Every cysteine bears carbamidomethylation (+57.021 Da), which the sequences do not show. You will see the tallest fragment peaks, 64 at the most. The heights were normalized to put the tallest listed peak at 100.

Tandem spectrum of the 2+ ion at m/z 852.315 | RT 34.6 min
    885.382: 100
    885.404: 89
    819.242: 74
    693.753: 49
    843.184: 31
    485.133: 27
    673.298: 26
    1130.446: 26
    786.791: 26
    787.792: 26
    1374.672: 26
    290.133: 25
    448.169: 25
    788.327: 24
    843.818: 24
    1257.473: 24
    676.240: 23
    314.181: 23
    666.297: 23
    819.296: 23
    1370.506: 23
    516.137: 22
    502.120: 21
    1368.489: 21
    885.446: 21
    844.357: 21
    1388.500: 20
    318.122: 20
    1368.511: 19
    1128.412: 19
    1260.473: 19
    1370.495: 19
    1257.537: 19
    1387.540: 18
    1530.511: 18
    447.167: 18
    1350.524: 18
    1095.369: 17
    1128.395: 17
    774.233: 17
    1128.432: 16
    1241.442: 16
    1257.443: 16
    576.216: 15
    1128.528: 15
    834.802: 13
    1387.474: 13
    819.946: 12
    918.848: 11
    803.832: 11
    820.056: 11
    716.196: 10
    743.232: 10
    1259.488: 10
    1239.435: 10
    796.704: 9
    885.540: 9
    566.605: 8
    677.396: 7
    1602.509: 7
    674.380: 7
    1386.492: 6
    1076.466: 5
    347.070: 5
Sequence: MWEEY[Phospho]PDVY[Phospho]GVR
Estimated probability: 0.99
Modifications: phosphorylation on Y5 and phosphorylation on Y9; Matched intensity: 37%; Organism: Homo sapiens; Residues the ladder does not order: V8-R12
Peak labels: a2 = 290.133, y3-NH3 = 314.181, b2 = 318.122, b3 = 447.167, int. EEY[Phospho] = 502.120, b4 = 576.216, y5 = 673.298, y10++ = 693.753, y11++ = 786.791, y6 = 788.327, b5 = 819.242, y7 = 885.382, y8 = 1128.412, y9-H2O = 1239.435, y9 = 1257.473, y10-H2O = 1368.489, y10 = 1386.492

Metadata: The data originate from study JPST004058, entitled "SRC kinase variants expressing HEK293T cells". Sample: Homo sapiens. Conditions of this sample: strain: HEK293T; material: cell lysate; extract: TiO2 phosphopeptide enrichment. Cleavage enzyme: trypsin.